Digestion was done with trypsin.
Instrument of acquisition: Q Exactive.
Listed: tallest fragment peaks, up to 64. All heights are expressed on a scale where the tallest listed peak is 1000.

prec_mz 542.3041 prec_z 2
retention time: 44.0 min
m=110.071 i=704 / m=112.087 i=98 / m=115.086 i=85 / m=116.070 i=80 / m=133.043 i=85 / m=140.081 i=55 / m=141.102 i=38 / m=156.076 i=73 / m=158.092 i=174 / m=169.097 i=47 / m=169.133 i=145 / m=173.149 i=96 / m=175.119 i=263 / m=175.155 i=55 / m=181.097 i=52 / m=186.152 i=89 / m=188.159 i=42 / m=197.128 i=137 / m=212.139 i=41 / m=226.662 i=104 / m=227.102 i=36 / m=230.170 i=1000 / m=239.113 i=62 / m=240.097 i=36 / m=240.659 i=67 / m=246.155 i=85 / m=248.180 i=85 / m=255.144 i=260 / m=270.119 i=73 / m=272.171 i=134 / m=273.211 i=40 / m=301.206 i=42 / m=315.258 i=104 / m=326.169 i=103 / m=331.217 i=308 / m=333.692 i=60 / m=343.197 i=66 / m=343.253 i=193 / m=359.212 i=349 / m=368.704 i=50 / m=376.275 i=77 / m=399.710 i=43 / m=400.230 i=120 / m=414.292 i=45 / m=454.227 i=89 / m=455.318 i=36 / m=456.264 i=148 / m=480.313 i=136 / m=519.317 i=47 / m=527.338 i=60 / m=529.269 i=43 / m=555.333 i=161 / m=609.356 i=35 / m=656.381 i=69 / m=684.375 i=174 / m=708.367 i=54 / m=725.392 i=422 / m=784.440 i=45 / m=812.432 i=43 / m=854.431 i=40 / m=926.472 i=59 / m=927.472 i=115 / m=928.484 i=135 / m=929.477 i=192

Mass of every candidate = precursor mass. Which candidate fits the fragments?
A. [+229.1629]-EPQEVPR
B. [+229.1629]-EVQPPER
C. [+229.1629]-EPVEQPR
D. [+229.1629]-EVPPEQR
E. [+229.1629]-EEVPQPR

C ([+229.1629]-EPVEQPR).

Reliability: 0.99
Assignments:
112.087  R-NH3 immonium
158.092  y1-NH3+
175.119  y1+
230.170  tag ion
255.144  y2-NH3+
272.171  y2+
326.169  internal PVE
331.217  a1+
359.212  b1+
400.230  y3+
454.227  internal PVEQ
456.264  b2+
527.338  a3+
529.269  y4+
555.333  b3+
656.381  a4+
684.375  b4+
708.367  y6-NH3+
725.392  y6+
784.440  a5+
812.432  b5+